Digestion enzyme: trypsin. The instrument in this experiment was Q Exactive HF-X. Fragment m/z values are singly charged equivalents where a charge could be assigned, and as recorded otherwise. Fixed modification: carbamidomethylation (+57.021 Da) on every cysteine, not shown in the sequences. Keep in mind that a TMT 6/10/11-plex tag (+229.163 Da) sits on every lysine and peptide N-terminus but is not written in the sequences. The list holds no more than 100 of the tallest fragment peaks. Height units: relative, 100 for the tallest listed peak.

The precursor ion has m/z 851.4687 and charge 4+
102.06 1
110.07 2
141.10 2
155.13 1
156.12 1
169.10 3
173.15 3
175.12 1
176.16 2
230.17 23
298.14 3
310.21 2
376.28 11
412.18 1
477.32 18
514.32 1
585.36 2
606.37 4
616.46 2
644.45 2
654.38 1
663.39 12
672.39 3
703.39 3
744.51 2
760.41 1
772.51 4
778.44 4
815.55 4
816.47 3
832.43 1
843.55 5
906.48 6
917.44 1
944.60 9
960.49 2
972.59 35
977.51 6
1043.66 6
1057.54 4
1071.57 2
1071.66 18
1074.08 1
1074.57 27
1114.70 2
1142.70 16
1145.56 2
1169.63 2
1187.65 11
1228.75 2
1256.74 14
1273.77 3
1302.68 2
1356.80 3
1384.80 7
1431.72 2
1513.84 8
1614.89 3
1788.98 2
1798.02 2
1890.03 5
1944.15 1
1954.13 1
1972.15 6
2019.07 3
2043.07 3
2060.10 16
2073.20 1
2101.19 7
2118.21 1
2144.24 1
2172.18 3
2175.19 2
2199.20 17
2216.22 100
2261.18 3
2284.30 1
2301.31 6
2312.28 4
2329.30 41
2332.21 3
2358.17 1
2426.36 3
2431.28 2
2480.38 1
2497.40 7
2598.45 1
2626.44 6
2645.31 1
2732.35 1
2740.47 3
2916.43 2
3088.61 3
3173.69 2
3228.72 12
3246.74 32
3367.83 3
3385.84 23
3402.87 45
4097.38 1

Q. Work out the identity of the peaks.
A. {"Imm-E": 102.06, "internal PA-CO": 141.10, "internal PA": 169.10, "intact tag": 230.17, "internal PAE": 298.14, "y1": 376.28, "internal PAEN": 412.18, "y2": 477.32, "y3": 606.37, "a2": 616.46, "b2": 644.45, "y4": 663.39, "internal TKED": 703.39, "a3": 744.51, "y5-NH3": 760.41, "b3": 772.51, "a4": 815.55, "b4": 843.55, "y6": 906.48, "a5": 944.60, "y7-NH3": 960.49, "b5": 972.59, "y7": 977.51, "a6": 1043.66, "y8-NH3": 1057.54, "b6": 1071.66, "y15 2+": 1074.08, "y8": 1074.57, "a7": 1114.70, "b7": 1142.70, "y9-H2O": 1169.63, "y9": 1187.65, "a8": 1228.75, "b8": 1256.74, "y10": 1302.68, "a9": 1356.80, "b9": 1384.80, "y11": 1431.72, "b10": 1513.84, "b11": 1614.89, "y12": 1788.98, "y13": 1890.03, "a12": 1944.15, "b12-H2O": 1954.13, "b12": 1972.15, "y14": 2019.07, "a13": 2073.20, "b13": 2101.19, "b14-NH3": 2199.20, "b14": 2216.22, "y16": 2261.18, "a15": 2301.31, "b15-NH3": 2312.28, "b15": 2329.30, "y17": 2332.21, "b16": 2426.36, "y18": 2431.28, "b17-NH3": 2480.38, "b17": 2497.40, "a18": 2598.45, "b18": 2626.44, "b19": 2740.47, "precursor": 3402.87}

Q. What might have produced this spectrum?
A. GKQAEVANQETKEDLPAENGETK, 0.99

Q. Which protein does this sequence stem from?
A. Non-histone chromosomal protein HMG-14 (HMGN1, P05114), residues 60 to 82.

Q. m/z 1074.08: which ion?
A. The m/z 1074.08 peak is y15 2+, meaning the last 15 residues (QETKEDLPAENGETK), charge 2+.